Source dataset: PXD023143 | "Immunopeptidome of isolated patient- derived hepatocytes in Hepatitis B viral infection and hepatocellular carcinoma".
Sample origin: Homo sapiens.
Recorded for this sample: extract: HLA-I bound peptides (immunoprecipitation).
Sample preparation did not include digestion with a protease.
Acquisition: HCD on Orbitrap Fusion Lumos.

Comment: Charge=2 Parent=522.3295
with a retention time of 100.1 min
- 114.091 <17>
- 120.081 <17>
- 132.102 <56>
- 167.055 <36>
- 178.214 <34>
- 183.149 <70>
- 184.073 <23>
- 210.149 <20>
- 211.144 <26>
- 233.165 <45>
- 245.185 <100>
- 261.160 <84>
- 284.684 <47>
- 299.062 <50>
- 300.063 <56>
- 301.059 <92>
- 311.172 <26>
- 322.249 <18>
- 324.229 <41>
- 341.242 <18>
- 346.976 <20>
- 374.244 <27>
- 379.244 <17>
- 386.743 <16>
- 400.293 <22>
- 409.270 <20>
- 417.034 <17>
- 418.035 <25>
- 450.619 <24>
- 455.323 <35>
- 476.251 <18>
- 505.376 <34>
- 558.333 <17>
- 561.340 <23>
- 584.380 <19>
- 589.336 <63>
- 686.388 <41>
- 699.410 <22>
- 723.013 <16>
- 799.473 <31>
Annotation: [(132.10, "y1 +L"), (245.19, "y2 +L"), (455.32, "y4 +PI"), (261.16, "b2 +IF"), (374.24, "b3 +L"), (589.34, "b5 +SQ"), (686.39, "b6 +P"), (799.47, "b7 +I"), (114.09, "y1-H2O"), (233.17, "a2"), (561.34, "a5"), (324.23, "int. PIL"), (476.25, "int. FLSQ"), (120.08, "imm F")]
Proposed sequence: IFLSQPILL, very strong
Modified residues: none
Elemental formula: C52H86N10O12
Calculated mass: 1042.6427 Da
Mass error: +1.7 ppm
Matched intensity: 43%
Stretches of unproven order: I1-F2, S4-Q5